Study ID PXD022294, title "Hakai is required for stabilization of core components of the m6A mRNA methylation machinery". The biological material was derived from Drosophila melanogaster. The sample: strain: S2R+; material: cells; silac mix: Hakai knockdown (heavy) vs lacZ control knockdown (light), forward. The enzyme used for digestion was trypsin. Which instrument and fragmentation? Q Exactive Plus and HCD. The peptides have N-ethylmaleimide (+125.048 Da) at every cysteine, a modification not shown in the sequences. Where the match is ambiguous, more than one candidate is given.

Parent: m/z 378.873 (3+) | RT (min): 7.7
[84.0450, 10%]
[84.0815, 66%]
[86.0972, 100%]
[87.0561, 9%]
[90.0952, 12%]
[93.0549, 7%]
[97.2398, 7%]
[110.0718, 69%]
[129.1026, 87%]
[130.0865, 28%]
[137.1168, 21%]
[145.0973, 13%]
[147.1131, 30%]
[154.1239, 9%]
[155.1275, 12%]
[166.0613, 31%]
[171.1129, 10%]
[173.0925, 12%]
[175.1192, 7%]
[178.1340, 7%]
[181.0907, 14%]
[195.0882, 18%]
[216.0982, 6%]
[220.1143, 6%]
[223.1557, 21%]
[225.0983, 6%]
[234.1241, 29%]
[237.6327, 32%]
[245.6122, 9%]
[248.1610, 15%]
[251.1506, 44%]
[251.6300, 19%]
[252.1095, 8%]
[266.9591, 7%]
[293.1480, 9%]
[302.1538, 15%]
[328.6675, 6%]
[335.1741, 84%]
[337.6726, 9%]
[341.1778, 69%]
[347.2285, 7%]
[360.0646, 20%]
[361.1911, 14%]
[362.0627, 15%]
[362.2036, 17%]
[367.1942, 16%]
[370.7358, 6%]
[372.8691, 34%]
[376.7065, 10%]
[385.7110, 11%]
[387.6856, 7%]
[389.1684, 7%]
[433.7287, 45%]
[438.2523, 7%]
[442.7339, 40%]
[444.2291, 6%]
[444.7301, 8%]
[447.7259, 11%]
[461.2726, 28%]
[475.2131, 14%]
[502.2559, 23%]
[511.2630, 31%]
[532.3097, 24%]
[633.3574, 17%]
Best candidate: LHGGHTAVNTK - secure
Chemical formula: C48H79N17O15; Matched intensity: 68%; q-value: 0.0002; Precursor neutral mass: 1133.597 Da; Order not fixed by the main ion series: none
Ions assigned:
Imm-K-NH3 84.08
Imm-L/I 86.10
Imm-N 87.06
Imm-H 110.07
y1-H2O 129.10
y1-NH3 130.09
y1 147.11
internal AV 171.11
y3-NH3++ 173.09
internal HG 195.09
internal NT 216.10
a2 223.16
y2 248.16
b2 251.15
b5++ 251.63
internal HGG 252.11
b6-H2O++ 293.15
b6++ 302.15
b7-H2O++ 328.67
b7++ 337.67
y10+++ 341.18
y3 362.20
parent-H2O+++ 372.87
y7-H2O++ 376.71
y7++ 385.71
internal HGGH 389.17
y9-H2O++ 433.73
y9++ 442.73
b9++ 444.23
y4 461.27
b5 502.26
y10++ 511.26
y5 532.31
y6 633.36